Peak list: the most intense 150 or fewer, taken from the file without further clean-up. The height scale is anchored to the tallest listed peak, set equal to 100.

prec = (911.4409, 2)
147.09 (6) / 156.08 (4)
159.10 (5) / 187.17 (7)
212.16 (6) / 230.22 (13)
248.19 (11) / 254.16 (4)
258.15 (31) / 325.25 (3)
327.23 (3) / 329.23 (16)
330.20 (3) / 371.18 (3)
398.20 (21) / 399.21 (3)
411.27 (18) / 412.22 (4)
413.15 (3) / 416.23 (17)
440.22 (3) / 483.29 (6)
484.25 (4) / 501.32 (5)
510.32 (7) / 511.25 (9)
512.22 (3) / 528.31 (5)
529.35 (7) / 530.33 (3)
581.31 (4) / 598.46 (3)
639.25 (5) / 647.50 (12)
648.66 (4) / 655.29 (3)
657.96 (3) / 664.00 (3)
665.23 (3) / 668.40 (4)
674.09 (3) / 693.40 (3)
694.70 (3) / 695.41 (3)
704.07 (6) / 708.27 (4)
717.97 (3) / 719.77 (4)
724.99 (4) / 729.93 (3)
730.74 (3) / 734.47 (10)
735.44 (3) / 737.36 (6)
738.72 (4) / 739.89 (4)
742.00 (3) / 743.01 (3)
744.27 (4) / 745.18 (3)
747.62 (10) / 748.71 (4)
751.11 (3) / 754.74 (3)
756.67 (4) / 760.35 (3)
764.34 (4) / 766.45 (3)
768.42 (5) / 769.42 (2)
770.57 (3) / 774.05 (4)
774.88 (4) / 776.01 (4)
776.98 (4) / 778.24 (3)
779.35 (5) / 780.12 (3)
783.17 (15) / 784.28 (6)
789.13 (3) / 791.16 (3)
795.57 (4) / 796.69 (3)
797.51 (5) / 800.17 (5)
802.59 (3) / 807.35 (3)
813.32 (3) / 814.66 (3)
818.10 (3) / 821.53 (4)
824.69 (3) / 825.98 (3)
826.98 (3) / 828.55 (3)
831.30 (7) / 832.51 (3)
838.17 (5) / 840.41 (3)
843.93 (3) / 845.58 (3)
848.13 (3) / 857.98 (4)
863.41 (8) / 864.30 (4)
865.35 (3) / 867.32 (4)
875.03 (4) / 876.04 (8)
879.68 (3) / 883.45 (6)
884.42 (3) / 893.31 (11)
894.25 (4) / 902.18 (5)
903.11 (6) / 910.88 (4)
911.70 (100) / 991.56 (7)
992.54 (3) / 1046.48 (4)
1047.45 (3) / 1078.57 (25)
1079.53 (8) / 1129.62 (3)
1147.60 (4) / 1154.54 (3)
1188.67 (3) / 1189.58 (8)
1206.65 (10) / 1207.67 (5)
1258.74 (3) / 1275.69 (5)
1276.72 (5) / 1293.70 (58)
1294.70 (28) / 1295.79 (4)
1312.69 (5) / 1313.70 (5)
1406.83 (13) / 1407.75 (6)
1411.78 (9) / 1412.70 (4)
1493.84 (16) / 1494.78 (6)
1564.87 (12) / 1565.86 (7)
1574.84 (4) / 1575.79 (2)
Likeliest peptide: AWASISQSQESHVYTK
Certainty: 99%
Other possibilities: nothing close
Explained intensity: 52%
Bonds covered: 14 of 15
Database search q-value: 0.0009
Precursor neutral mass: 1820.867 Da
Termini: one end was not made by the enzyme
Order not shown by the fragments: S11-H12
Assignments: 147.09 y(1); 159.10 immonium W; 230.22 a(2) or y(2)-H2O; 248.19 y(2); 258.15 b(2); 329.23 b(3); 398.20 b(4)-H2O; 399.21 b(4)-H2O isotope; 411.27 y(3); 412.22 y(3) isotope; 416.23 b(4); 501.32 a(5); 510.32 y(4); 511.25 b(5)-H2O; 512.22 b(5)-H2O isotope; 529.35 b(5); 530.33 b(5) isotope; 598.46 b(6)-H2O; 647.50 y(5) or y(11)(2+); 704.07 y(12)(2+); 734.47 y(6); 735.44 y(6) isotope; 747.62 y(13)(2+); 783.17 y(14)(2+); 845.58 y(7)-H2O; 863.41 y(7); 864.30 y(7) isotope; 876.04 y(15)(2+); 991.56 y(8); 992.54 y(8) isotope; 1078.57 y(9); 1079.53 y(9) isotope; 1147.60 a(11); 1188.67 y(10)-H2O; 1189.58 y(10)-NH3; 1206.65 y(10); 1207.67 y(10) isotope; 1275.69 y(11)-H2O; 1276.72 y(11)-NH3; 1293.70 y(11); 1294.70 y(11) isotope; 1312.69 b(12); 1406.83 y(12); 1407.75 y(12) isotope; 1411.78 b(13); 1412.70 b(13) isotope; 1493.84 y(13); 1494.78 y(13) isotope; 1564.87 y(14); 1565.86 y(14) isotope; 1574.84 b(14); 1575.79 b(14) isotope

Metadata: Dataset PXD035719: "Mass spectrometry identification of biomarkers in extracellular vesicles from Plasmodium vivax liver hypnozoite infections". Recorded for this sample: material: plasma extracellular vesicles. Protein cleavage by trypsin. Instrument: Orbitrap Fusion Lumos, HCD. Expect fragment mass errors of up to 0.5 m/z.